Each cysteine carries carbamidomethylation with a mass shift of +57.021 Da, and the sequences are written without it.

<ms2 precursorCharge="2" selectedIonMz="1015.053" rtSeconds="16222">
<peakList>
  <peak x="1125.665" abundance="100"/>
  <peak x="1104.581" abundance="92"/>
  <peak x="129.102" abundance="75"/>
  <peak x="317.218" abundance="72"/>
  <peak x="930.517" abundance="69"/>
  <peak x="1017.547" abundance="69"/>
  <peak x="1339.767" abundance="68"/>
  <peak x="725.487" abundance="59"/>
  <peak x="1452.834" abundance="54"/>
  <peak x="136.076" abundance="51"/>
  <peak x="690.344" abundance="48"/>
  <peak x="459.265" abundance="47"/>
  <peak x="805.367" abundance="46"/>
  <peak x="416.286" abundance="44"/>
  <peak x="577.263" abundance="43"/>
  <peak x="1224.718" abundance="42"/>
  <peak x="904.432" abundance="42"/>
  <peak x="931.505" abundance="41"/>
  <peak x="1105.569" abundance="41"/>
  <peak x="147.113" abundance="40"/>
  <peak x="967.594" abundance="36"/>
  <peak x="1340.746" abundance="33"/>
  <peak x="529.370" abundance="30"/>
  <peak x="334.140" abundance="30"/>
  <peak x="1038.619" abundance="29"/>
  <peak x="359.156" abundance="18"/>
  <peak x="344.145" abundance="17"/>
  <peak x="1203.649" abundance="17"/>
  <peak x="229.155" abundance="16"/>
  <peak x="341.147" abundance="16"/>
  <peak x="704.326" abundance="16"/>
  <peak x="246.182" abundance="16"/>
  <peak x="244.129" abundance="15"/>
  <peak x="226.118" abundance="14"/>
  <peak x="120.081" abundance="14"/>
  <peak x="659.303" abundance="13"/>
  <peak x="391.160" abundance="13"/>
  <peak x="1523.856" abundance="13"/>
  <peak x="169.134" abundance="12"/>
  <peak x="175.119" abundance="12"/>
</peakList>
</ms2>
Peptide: DKDFALDVSANQPVLVAVK (99%)
PTMs: none
Elemental formula: C91H149N23O29
Share of listed intensity explained: 64%
Bond coverage: 15 of 18
Protein match: Discoidin domain-containing receptor 2 (DDR2, Q16832)
Position in protein: 590-608
Observed mass: 2028.091 Da
Fragment matches:
147.113: y1
246.182: y2
317.218: y3
416.286: y4
529.370: y5
725.487: y7
967.594: y9
1038.619: y10
1125.665: y11
1224.718: y12
1339.767: y13
1452.834: y14
1523.856: y15
244.129: b2
359.156: b3
577.263: b5
690.344: b6
805.367: b7
904.432: b8
129.102: y1-H2O
229.155: y2-NH3
226.118: b2-H2O
341.147: b3-H2O
334.140: int(DFA)
120.081: imm(F)

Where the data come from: The specimen is from Homo sapiens. Conditions of this sample: extract: multidrug inhibitor bead kinase enrichment; method: 2 m monolithic silica-C18 column, Q Exactive. The protease here was trypsin. Fragmented using HCD.